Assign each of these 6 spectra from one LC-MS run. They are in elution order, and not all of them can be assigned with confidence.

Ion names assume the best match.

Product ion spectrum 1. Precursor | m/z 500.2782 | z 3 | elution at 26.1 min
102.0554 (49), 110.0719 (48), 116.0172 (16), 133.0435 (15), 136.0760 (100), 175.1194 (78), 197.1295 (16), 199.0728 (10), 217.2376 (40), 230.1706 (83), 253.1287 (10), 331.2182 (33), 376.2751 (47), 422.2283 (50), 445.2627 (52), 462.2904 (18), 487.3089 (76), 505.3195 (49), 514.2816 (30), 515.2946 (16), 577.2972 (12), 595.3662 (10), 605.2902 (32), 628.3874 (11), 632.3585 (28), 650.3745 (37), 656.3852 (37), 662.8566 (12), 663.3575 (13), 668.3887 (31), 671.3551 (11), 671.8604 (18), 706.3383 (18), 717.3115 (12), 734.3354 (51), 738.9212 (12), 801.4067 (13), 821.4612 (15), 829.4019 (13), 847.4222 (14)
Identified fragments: none made
Assignment: no reliable match

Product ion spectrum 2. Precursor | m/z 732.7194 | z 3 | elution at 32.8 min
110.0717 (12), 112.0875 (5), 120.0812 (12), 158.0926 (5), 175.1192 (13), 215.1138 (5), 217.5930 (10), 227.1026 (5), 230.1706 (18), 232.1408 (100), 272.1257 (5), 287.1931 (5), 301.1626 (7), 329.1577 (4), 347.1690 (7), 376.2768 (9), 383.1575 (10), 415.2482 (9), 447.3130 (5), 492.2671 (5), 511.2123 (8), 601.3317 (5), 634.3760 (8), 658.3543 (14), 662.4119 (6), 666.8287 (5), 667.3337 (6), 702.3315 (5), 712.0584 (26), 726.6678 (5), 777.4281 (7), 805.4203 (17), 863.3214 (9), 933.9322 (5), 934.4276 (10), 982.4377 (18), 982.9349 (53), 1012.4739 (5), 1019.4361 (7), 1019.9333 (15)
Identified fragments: 175.1192 is y1 +R, 287.1931 is b1 +[+229.1629]-G, 158.0926 is y1-NH3, 982.4377 is y8-NH3, 110.0717 is Imm-H, 112.0875 is Imm-R-NH3, 120.0812 is Imm-F, 230.1706 is whole tag
Assignment: [+229.1629]-GPGSRERGLGRPDFGHDR via the M+1 peak
P(correct): 30%
Competing matches: [+229.1629]-FN[+0.9840]QTYQLAHGTAEEK[+229.1629] 20%
Another sequence also explains some of the peaks.

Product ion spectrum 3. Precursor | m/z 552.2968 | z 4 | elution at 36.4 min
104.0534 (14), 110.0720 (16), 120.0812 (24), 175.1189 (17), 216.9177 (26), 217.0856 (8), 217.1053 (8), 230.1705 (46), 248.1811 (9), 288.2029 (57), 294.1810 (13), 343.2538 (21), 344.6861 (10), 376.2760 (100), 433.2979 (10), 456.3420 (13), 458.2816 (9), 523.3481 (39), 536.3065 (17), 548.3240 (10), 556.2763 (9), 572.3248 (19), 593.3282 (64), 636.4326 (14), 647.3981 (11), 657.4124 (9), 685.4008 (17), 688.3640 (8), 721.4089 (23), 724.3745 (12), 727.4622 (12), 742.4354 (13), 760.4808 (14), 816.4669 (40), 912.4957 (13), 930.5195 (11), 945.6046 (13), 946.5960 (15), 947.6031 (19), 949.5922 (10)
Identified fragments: 376.2760 is y1 +K[+229.1629], 523.3481 is y2 +F, 636.4326 is y3 +L, 688.3640 is b4, 344.6861 is b4^2+, 556.2763 is b7^2+ +LYM[+15.9949], 104.0534 is Imm-M, 110.0720 is Imm-H, 120.0812 is Imm-F, 230.1705 is whole tag
Assignment: [+229.1629]-TYGHLYM[+15.9949]QNSELFK[+229.1629] via the M+1 peak
P(correct): 40%

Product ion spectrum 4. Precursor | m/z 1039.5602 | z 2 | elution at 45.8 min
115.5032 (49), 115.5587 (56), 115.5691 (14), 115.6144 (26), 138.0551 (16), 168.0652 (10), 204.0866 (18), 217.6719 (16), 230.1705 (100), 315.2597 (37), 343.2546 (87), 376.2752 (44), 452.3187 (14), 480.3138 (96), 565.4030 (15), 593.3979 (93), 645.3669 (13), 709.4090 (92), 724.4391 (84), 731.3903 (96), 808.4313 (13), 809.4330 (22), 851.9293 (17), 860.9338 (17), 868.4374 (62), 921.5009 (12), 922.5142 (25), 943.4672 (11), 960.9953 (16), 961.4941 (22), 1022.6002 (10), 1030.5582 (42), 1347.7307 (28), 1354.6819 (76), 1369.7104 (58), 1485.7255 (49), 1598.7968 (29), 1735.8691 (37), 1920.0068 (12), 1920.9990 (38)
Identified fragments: 376.2752 is y1 +K[+229.1629], 709.4090 is y4 +GFE, 943.4672 is y6 +PD[+21.9819], 1354.6819 is y10, 1485.7255 is y11 +M, 1598.7968 is y12 +I, 1735.8691 is y13 +H, 868.4374 is y13^2+, 343.2546 is b1 +[+229.1629]-I, 480.3138 is b2 +H, 593.3979 is b3 +I, 724.4391 is b4 +M, 1369.7104 is b10, 851.9293 is b13^2+ +GFE, 315.2597 is a1, 452.3187 is a2, 565.4030 is a3, 1030.5582 is precursor-H2O^2+, 230.1705 is whole tag
Assignment: [+229.1629]-IHIMPSLNPDGFEK[+229.1629], carrying a sodium ion in place of a proton (+21.982 Da) at an undetermined site
P(correct): 90%

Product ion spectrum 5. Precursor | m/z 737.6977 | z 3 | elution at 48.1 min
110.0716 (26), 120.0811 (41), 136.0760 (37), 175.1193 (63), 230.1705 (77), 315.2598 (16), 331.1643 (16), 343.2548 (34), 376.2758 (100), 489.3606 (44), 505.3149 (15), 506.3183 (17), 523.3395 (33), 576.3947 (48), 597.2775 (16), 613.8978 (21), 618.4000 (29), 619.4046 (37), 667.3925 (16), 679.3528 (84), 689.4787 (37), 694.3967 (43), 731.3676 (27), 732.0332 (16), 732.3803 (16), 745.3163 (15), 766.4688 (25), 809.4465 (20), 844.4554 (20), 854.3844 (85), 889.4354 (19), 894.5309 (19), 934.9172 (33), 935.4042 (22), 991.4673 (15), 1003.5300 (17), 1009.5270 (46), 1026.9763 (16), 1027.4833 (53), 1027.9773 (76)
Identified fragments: 175.1193 is y1 +R, 597.2775 is y4 +YVC[+57.0215], 854.3844 is y7 +AGE, 934.9172 is y16^2+, 343.2548 is b1 +[+229.1629]-L, 506.3183 is b2 +Y, 619.4046 is b3 +I, 766.4688 is b4 +F, 894.5309 is b5 +Q, 315.2598 is a1, 120.0811 is Imm-F, 136.0760 is Imm-Y, 230.1705 is whole tag
Assignment: [+229.1629]-LYIFQASPADAGEYVC[+57.0215]R with a sodium ion in place of a proton (+21.982 Da) (unlocalised)
P(correct): 90%

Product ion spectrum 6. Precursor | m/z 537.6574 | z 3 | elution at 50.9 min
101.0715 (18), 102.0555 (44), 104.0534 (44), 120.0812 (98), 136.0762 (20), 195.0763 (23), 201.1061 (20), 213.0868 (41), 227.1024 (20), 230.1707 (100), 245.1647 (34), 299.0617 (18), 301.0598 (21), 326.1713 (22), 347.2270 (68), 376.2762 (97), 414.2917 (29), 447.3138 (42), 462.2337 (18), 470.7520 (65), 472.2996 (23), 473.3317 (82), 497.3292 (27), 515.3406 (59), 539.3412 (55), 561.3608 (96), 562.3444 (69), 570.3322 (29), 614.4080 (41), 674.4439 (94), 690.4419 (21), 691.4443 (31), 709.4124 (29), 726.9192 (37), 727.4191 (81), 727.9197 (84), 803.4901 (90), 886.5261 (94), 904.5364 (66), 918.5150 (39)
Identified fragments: none made
Assignment: no reliable match

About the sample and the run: Species of origin: Rattus norvegicus. Experimental condition: material: adenohypophysis; multiplexed conditions: negative control and GnRH (gonadorelin) treated. Proteins were subjected to digestion with trypsin. How were the spectra acquired? On Q Exactive HF, using HCD.